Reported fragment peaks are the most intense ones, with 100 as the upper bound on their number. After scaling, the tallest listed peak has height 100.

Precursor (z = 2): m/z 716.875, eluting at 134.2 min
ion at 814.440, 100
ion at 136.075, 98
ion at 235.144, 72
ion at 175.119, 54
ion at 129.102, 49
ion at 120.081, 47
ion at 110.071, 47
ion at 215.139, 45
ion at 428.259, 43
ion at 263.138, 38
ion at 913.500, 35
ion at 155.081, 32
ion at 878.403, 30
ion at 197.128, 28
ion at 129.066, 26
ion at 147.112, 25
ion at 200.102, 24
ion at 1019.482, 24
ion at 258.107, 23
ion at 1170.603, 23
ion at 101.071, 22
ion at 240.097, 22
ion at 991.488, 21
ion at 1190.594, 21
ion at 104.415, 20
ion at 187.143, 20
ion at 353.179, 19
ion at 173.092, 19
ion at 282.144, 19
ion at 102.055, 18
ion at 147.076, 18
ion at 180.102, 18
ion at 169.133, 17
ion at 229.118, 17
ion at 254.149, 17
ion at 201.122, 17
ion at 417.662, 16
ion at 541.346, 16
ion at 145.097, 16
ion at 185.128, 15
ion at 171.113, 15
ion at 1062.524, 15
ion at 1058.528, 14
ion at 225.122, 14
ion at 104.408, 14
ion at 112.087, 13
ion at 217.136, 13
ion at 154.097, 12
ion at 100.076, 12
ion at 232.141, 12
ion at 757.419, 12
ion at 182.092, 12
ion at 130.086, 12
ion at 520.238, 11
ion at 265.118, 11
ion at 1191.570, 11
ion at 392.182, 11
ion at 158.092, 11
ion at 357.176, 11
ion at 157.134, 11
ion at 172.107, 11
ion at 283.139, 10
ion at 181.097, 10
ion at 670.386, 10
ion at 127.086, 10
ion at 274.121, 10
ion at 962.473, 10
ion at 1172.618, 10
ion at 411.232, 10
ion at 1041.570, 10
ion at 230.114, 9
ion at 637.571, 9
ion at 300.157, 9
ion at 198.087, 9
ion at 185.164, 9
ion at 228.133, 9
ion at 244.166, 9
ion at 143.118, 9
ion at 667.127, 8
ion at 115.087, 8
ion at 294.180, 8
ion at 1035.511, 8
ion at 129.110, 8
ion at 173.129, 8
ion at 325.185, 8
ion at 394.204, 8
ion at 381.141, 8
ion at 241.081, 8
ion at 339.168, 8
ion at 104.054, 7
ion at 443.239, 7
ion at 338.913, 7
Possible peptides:
- YVEQVGSELPGVR (0.99)
Calculated mass: 1431.7358 Da
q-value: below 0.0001
Observed mass: 1431.735 Da
Marked peaks: 175.119 y1; 428.259 y4; 541.346 y5; 670.386 y6; 757.419 y7; 814.440 y8; 913.500 y9; 1041.570 y10; 1170.603 y11; 263.138 b2; 392.182 b3; 520.238 b4; 158.092 y1-NH3; 411.232 y4-NH3; 235.144 a2; 254.149 int(PGV); 339.168 int(VEQ-H2O); 357.176 int(VEQ); 101.071 imm(Q); 102.055 imm(E); 112.087 imm(R-NH3); 136.075 imm(Y)

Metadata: Biological source: Bordetella bronchiseptica. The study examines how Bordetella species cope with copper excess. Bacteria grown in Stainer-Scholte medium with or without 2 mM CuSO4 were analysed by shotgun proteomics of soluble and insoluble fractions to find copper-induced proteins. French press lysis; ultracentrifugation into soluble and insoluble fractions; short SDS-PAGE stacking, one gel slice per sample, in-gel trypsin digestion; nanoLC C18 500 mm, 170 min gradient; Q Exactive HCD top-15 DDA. Conditions of this sample: material: cells; medium: Stainer-Scholte medium. Digestion protease: trypsin. Data were collected on Q Exactive.